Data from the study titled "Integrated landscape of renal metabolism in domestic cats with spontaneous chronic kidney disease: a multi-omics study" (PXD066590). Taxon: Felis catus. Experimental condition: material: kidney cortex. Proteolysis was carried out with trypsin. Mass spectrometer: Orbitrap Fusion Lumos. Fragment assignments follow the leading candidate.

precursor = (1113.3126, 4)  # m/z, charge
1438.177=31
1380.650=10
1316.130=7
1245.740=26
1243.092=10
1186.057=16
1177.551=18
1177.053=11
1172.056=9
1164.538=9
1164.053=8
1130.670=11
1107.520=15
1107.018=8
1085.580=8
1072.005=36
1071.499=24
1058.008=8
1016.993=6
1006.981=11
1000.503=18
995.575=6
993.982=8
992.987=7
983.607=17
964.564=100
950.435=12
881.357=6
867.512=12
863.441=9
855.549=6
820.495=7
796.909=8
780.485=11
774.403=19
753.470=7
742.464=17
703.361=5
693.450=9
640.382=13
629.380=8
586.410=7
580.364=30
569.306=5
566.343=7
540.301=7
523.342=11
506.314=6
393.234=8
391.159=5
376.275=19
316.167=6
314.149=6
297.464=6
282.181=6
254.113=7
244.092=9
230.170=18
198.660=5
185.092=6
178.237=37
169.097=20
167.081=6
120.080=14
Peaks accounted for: {"y(1) +K[+229.1629]": 376.275, "y(2) +F": 523.342, "y(3) +G": 580.364, "y(4) +L": 693.450, "y(5) +S": 780.485, "y(6) +S": 867.512, "y(7) +P": 964.564, "y(10) +PAI": 1245.740, "b(1) +[+229.1629]-Y": 393.234, "b(2) +L": 506.314, "b(5) +NQD": 863.441, "b(13)²⁺": 950.435, "b(14)²⁺ +L": 1006.981, "b(15)²⁺ +E": 1071.499, "b(16)²⁺ +A": 1107.018, "b(18)²⁺ +GT": 1186.057, "b(20)²⁺ +LF": 1316.130, "y(9)-H2O": 1130.670, "b(11)-H2O²⁺": 796.909, "b(18)-H2O²⁺": 1177.053, "b(18)-NH3²⁺": 1177.551, "internal-PS-H2O": 167.081, "internal-PA": 169.097, "internal-PS": 185.092, "internal-QD": 244.092, "internal-PAI": 282.181, "internal-FPA": 316.167, "internal-FQD": 391.159, "immonium F": 120.080, "tag ion": 230.170, "b(15)²⁺ M+1": 1072.005, "b(16)²⁺ M+1": 1107.520}
Suggested sequence: [+229.1629]-YLNQDYEALRDEC[+57.0215]LEAGTLFQDPSFPAIPSSLGFK[+229.1629] - 99%
Modified residues: a TMT 6/10/11-plex tag on the N-terminus, carbamidomethylation on C13 and a TMT 6/10/11-plex tag on K35 | Calculated monoisotopic mass: 4449.2244 Da | Error: -0.7 ppm | Bond coverage: 17 of 34 | Organism: Felis catus | Order not fixed by the main ion series: N3-D5, Y6-C13, G17-T18, L19-F20, Q21-F25, P26-I28